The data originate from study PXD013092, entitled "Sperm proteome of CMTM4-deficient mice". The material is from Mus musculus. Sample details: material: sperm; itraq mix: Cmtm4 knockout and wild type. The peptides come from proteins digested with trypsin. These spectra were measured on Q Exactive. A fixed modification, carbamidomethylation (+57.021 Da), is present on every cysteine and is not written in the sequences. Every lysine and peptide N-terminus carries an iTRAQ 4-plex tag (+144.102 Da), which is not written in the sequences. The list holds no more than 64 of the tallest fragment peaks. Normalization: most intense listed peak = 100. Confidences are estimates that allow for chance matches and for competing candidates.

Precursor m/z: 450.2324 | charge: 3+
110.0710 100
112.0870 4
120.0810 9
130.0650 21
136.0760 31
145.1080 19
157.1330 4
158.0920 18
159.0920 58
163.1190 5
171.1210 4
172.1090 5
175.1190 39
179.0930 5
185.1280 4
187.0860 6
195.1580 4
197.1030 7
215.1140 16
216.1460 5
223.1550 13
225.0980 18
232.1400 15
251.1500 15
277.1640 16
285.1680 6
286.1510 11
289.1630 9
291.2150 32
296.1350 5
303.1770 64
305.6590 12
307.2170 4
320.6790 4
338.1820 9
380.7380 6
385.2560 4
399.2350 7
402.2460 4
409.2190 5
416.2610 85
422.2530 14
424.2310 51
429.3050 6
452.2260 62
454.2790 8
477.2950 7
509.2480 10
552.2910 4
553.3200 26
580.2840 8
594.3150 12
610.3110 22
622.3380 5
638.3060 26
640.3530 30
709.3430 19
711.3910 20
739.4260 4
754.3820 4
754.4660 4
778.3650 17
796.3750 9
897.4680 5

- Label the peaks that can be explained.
    110.07 H immonium
  112.09 R-NH3 immonium
  136.08 Y immonium
  145.11 tag ion
  157.13 int LA-CO
  158.09 y1-NH3
  159.09 W immonium
  175.12 y1
  185.13 int LA
  197.10 int SH-CO
  215.11 y2-NH3
  223.16 int HL-CO
  225.10 int SH
  232.14 b1
  251.15 int HL
  277.16 y5²⁺
  285.17 y3-H2O
  286.15 y3-NH3
  289.16 b2
  296.14 int ASH
  303.18 y3
  320.68 y6²⁺
  338.18 int SHL
  399.24 y4-NH3
  409.22 int ASHL
  416.26 y4
  424.23 a3
  452.23 b3
  553.32 y5
  610.31 a4
  622.34 y6-H2O
  638.31 b4
  640.35 y6
  709.34 b5
  711.39 y7
  778.37 b6-H2O
  796.38 b6
  897.47 y8

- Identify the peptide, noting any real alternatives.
  SGYWASHLAGR
Assignment confidence: 99%